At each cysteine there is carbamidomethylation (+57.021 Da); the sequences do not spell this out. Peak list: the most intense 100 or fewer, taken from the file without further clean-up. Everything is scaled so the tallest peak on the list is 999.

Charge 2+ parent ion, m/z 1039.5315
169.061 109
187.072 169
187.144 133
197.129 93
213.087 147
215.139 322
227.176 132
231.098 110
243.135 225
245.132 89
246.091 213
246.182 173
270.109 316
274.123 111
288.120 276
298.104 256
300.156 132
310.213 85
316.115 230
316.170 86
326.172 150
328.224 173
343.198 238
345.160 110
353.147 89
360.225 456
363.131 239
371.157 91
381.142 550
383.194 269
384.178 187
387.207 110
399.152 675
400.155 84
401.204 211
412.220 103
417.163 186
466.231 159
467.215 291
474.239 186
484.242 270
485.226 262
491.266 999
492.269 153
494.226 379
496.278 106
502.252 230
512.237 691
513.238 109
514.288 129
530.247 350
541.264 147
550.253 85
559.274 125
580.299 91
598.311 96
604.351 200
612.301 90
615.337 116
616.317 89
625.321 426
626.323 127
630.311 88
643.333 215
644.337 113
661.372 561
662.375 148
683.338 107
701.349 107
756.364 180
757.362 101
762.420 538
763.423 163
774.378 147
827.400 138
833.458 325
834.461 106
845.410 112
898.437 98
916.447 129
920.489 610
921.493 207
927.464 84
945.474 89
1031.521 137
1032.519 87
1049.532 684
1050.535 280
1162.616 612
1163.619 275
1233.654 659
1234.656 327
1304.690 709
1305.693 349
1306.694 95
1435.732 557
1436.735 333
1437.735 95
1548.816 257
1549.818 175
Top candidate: EGETLLMAAIESATGIMNVK
Confidence: 0.99
Chemical formula: C88H152N22O31S2; Monoisotopic mass: 2077.0435 Da; Backbone bonds with an ion: 17 of 19; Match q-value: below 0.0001; Protein match: Citrate lyase subunit beta (citE, D5RB16); Residues: 122-141; Species: Fusobacterium nucleatum; Observed mass: 2077.048 Da; Order not fixed by the main ion series: E1-G2, V19-K20
Assignments:
- 169.061: b2-H2O
- 187.072: b2
- 187.144: int(TL-CO)
- 197.129: int(TL-H2O)
- 213.087: int(ET-H2O)
- 215.139: int(TL)
- 227.176: int(LL)
- 231.098: int(ET)
- 243.135: int(IE)
- 245.132: int(LM)
- 246.091: int(MN)
- 246.182: y2
- 274.123: int(MAA)
- 288.120: a3
- 298.104: b3-H2O
- 310.213: int(TLL-H2O)
- 316.115: b3
- 316.170: int(LMA)
- 328.224: int(TLL)
- 343.198: y3-NH3
- 345.160: int(MNV)
- 360.225: y3
- 387.207: int(LMAA)
- 399.152: b4-H2O
- 400.155: b4-H2O M+1
- 401.204: int(GETL)
- 417.163: b4
- 474.239: y4-NH3
- 491.266: y4
- 492.269: y4 M+1
- 502.252: a5
- 512.237: b5-H2O
- 513.238: b5-H2O M+1
- 530.247: b5
- 604.351: y5
- 615.337: a6
- 625.321: b6-H2O
- 626.323: b6-H2O M+1
- 643.333: b6
- 644.337: b6 M+1
- 661.372: y6
- 662.375: y6 M+1
- 756.364: b7-H2O
- 757.362: b7-H2O M+1
- 762.420: y7
- 763.423: y7 M+1
- 774.378: b7
- 827.400: b8-H2O
- 833.458: y8
- 834.461: y8 M+1
- 845.410: b8
- 898.437: b9-H2O
- 916.447: b9
- 920.489: y9
- 921.493: y9 M+1
- 1031.521: y10-H2O
- 1032.519: y10-H2O M+1
- 1049.532: y10
- 1050.535: y10 M+1
- 1162.616: y11
- 1163.619: y11 M+1
- 1233.654: y12
- 1234.656: y12 M+1
- 1304.690: y13
- 1305.693: y13 M+1
- 1306.694: y13 M+2
- 1435.732: y14
- 1436.735: y14 M+1
- 1437.735: y14 M+2
- 1548.816: y15
- 1549.818: y15 M+1

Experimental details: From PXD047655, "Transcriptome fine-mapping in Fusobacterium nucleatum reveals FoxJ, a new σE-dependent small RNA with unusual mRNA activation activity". Sample origin: Fusobacterium nucleatum subsp. nucleatum ATCC 23726. Peptides were generated by digestion with trypsin. MS/MS on Orbitrap Fusion, fragmentation by HCD.